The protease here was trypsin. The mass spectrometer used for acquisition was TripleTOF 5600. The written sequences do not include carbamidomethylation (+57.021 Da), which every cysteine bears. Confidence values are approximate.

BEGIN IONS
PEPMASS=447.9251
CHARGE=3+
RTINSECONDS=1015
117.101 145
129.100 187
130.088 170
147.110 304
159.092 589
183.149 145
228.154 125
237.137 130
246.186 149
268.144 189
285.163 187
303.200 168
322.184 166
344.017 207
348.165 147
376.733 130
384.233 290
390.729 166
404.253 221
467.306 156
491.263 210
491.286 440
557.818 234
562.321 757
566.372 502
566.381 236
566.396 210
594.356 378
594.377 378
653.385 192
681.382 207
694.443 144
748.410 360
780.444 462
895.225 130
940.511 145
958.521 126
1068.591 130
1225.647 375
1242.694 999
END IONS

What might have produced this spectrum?
1. VQRPLWASTGVK (very high)

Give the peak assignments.
130.088	y(1)-NH3
147.110	y(1)
159.092	imm. W
237.137	y(5)-H2O²⁺
303.200	y(3)
384.233	b(3)
390.729	b(6)²⁺
404.253	y(4)
491.286	y(5)
557.818	y(10)²⁺
562.321	y(6)
566.381	a(5)
594.377	b(5)
748.410	y(7)
780.444	b(6)
940.511	y(9)-H2O
958.521	y(9)
1225.647	y(11)-NH3
1242.694	y(11)

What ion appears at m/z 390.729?
That peak, m/z 390.729, is b(6)²⁺: the first 6 residues (VQRPLW), charge 2+.

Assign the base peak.
The peak at m/z 1242.694 belongs to y(11), i.e. the last 11 residues (QRPLWASTGVK), charge 1+.